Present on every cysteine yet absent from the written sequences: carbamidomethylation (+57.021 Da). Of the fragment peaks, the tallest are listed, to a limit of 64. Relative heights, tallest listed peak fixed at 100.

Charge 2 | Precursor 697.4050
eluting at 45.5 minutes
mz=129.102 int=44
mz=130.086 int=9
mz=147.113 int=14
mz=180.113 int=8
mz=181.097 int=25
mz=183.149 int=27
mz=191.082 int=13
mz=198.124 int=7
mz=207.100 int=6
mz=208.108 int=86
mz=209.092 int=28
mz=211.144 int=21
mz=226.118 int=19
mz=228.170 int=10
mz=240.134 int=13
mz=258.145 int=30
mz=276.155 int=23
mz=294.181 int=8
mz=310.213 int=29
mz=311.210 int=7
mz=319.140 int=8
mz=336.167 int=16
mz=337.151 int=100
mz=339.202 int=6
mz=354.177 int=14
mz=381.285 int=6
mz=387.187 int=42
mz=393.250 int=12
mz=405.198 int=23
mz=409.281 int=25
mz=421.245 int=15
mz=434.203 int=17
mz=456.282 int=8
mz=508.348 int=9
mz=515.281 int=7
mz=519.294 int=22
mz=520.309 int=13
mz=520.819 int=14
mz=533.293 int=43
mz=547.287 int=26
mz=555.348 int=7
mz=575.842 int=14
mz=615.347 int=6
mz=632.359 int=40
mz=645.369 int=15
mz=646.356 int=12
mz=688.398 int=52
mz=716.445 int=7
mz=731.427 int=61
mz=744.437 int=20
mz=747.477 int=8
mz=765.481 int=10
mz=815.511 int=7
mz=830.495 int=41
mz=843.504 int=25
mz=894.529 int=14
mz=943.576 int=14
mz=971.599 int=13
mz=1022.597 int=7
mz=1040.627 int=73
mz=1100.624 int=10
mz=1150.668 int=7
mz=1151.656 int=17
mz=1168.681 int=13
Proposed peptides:
#1 QPQPLVVVKEEK - 99%
Modified residues: none | Elemental formula: C63H108N16O19 | Monoisotopic mass: 1392.7977 Da | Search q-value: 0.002 | Precursor neutral mass: 1392.795 Da
Annotation:
mz=129.102 int=44 = y1-H2O
mz=130.086 int=9 = y1-NH3
mz=147.113 int=14 = y1
mz=180.113 int=8 = unknown
mz=181.097 int=25 = unknown
mz=183.149 int=27 = internal PL-CO
mz=191.082 int=13 = unknown
mz=198.124 int=7 = a2
mz=207.100 int=6 = unknown
mz=208.108 int=86 = b2-H2O
mz=209.092 int=28 = b2-NH3
mz=211.144 int=21 = internal PL
mz=226.118 int=19 = b2
mz=228.170 int=10 = internal VK
mz=240.134 int=13 = unknown
mz=258.145 int=30 = y2-H2O
mz=276.155 int=23 = y2
mz=294.181 int=8 = unknown
mz=310.213 int=29 = internal PLV
mz=311.210 int=7 = unknown
mz=319.140 int=8 = unknown
mz=336.167 int=16 = b3-H2O
mz=337.151 int=100 = b3-NH3
mz=339.202 int=6 = internal QPL
mz=354.177 int=14 = b3
mz=381.285 int=6 = unknown
mz=387.187 int=42 = y3-H2O
mz=393.250 int=12 = unknown
mz=405.198 int=23 = y3
mz=409.281 int=25 = internal PLVV
mz=421.245 int=15 = unknown
mz=434.203 int=17 = b4-NH3
mz=456.282 int=8 = internal VVKE
mz=508.348 int=9 = internal PLVVV
mz=515.281 int=7 = y4-H2O
mz=519.294 int=22 = unknown
mz=520.309 int=13 = unknown
mz=520.819 int=14 = y9++
mz=533.293 int=43 = y4
mz=547.287 int=26 = b5-NH3
mz=555.348 int=7 = unknown
mz=575.842 int=14 = y10-H2O++
mz=615.347 int=6 = unknown
mz=632.359 int=40 = y5
mz=645.369 int=15 = b6-H2O
mz=646.356 int=12 = b6-NH3
mz=688.398 int=52 = precursor-H2O++
mz=716.445 int=7 = unknown
mz=731.427 int=61 = y6
mz=744.437 int=20 = b7-H2O
mz=747.477 int=8 = unknown
mz=765.481 int=10 = unknown
mz=815.511 int=7 = unknown
mz=830.495 int=41 = y7
mz=843.504 int=25 = b8-H2O
mz=894.529 int=14 = unknown
mz=943.576 int=14 = y8
mz=971.599 int=13 = b9-H2O
mz=1022.597 int=7 = unknown
mz=1040.627 int=73 = y9
mz=1100.624 int=10 = unknown
mz=1150.668 int=7 = y10-H2O
mz=1151.656 int=17 = y10-NH3
mz=1168.681 int=13 = y10

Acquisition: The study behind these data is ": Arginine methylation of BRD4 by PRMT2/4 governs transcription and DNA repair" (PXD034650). Taxonomy: Homo sapiens. Sample details: strain: HEK293T; material: Myc-BRD4 immunoprecipitate gel band; genotype: overexpression of Myc-BRD4. Protein cleavage by trypsin. Precursors were fragmented using HCD; instrument: Orbitrap Fusion Lumos.